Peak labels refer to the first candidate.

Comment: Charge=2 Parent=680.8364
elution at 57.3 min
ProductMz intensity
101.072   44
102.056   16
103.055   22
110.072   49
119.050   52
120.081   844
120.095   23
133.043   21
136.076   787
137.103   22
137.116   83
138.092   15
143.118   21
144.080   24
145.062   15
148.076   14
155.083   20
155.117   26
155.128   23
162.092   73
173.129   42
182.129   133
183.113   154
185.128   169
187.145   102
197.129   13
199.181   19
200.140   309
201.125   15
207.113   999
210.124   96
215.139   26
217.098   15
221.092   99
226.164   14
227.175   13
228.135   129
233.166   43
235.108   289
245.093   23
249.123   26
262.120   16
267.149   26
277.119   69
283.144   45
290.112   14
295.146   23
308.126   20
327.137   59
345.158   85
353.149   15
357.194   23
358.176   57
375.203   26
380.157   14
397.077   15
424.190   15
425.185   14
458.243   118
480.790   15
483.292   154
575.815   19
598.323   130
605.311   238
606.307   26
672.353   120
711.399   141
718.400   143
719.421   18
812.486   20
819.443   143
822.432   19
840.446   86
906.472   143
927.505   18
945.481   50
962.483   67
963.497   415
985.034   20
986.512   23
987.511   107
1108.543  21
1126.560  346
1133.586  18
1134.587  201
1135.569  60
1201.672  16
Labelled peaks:
  185.128 y1
  345.158 y2
  458.243 y3
  605.311 y4
  718.400 y5
  819.443 y6
  906.472 y7
  963.497 y8
  1126.560 y9
  235.108 b2
  945.481 y8-H2O
  1108.543 y9-H2O
  217.098 b2-H2O
  380.157 b3-H2O
  207.113 a2
  145.062 int. GS
  187.145 int. TL-CO
  197.129 int. TL-H2O
  215.139 int. TL
  221.092 int. YG
  290.112 int. YGS-H2O
  308.126 int. YGS
  120.081 Imm-F
  133.043 Imm-C(cam)
  136.076 Imm-Y
Ranked matches:
- SFYGSTLFLC[Carbamidomethyl]R[Label:13C(6)15N(4)] (high)
Molecular formula: C56[13C]6H91N11[15N]4O17S
Precursor mass error: +4.5 ppm
Intensity explained: 61%
Bond coverage: 9 of 10
Protein match: Fatty acid synthase (FASN, P49327)
Residues: 1394-1404
Precursor neutral mass: 1359.658 Da

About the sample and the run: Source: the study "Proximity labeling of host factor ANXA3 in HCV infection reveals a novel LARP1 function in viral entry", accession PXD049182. The sample: organism: Homo sapiens; hepatitis C virus; strain: Huh7.5; material: cell lysate streptavidin pull-down; extract: biotinylated proteins, streptavidin enrichment, in-gel trypsin digest. The peptides come from proteins digested with trypsin. Acquisition: HCD on Q Exactive.